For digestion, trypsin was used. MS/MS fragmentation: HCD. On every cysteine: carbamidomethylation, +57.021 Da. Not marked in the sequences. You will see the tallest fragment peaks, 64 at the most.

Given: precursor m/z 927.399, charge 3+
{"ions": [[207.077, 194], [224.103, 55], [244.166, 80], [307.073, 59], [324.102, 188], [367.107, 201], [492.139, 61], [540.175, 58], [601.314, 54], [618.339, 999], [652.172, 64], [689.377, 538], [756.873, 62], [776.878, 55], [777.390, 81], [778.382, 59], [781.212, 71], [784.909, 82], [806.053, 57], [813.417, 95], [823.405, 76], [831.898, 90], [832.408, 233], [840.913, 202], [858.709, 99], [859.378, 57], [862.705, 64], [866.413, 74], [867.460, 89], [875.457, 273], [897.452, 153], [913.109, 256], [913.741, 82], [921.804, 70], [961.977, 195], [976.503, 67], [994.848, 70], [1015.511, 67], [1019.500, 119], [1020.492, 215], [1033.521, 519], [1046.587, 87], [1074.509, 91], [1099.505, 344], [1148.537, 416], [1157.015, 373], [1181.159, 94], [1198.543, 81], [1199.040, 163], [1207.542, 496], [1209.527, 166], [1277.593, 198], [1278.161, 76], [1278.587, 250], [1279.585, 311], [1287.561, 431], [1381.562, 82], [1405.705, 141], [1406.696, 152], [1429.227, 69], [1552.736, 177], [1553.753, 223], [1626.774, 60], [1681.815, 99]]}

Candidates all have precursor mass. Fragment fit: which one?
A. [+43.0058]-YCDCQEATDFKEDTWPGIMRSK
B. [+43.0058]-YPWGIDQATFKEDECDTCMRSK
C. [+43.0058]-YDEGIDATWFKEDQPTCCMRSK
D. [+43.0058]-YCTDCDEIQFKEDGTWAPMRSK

D

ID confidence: firm, 99%
Ion assignments: 618.34 [y(5)+] | 689.38 [y(6)+] | 1033.52 [y(9)+] | 1207.54 [y(20)++] | 1287.56 [y(21)++] | 1157.02 [y(19)++] | 1099.51 [y(18)++] | 1279.59 [y(11)+ 2nd isotope] | 875.46 [y(7)+] | 1278.59 [y(11)+ isotope] | 832.41 [y(14)-NH3++] | 840.91 [y(14)++] | 367.11 [b(2)+] | 1277.59 [y(11)+] | 961.98 [y(16)++] | 207.08 [b(1)+] | 1199.04 [y(20)-NH3++] | 897.45 [y(15)++] | 1405.71 [y(12)+] | 1019.50 [y(17)++] | 858.71 [y(21)+++] | 831.90 [y(14)-H2O++] | 1198.54 [y(20)-H2O++] | 976.50 [y(8)+] | 1015.51 [y(9)-H2O+] | 492.14 [internal-TDCD] | 776.88 [y(13)++] | 601.31 [y(5)-NH3+]